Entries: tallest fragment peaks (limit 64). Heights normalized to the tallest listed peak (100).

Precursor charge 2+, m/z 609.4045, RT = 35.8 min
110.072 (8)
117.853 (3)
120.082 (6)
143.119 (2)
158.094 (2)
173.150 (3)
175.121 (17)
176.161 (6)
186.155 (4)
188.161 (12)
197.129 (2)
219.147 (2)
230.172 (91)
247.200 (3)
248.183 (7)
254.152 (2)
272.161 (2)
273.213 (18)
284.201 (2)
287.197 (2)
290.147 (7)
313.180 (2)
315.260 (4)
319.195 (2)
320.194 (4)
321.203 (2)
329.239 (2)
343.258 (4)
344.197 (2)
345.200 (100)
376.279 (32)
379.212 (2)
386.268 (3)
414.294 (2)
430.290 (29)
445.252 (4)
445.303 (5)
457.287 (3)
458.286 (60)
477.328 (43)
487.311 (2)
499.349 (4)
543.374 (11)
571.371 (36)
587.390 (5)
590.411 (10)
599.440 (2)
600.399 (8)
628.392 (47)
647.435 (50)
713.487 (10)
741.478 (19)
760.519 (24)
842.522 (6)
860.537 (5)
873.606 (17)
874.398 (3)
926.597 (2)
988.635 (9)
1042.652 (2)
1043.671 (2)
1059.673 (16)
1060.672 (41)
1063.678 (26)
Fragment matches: 376.279 y1 | 477.328 y2 | 590.411 y3 | 647.435 y4 | 760.519 y5 | 873.606 y6 | 345.200 b1 | 458.286 b2 | 571.371 b3 | 628.392 b4 | 741.478 b5 | 842.522 b6 | 430.290 a2 | 543.374 a3 | 713.487 a5 | 600.399 parent-H2O 2+ | 254.152 int GIT-H2O | 272.161 int GIT | 284.201 int LLG | 230.172 intact tag
First choice: (tmt)-DLLGITK(tmt)
Probability correct: 99%
Modified residues: a TMT 6/10/11-plex tag on the N-terminus and a TMT 6/10/11-plex tag on K7; Molecular formula: C50[13C]8H102N10[15N]2O15; Error: +12.1 ppm; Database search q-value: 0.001; Neutral mass: 1216.794 Da; Order not fixed by the main ion series: none

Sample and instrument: TMT-labelled peptides; LC-MS/MS with Top10 HCD, isolation window 2, stepped collision energy 45, 60 min gradient. Proteolysis: trypsin. Frag. method: HCD.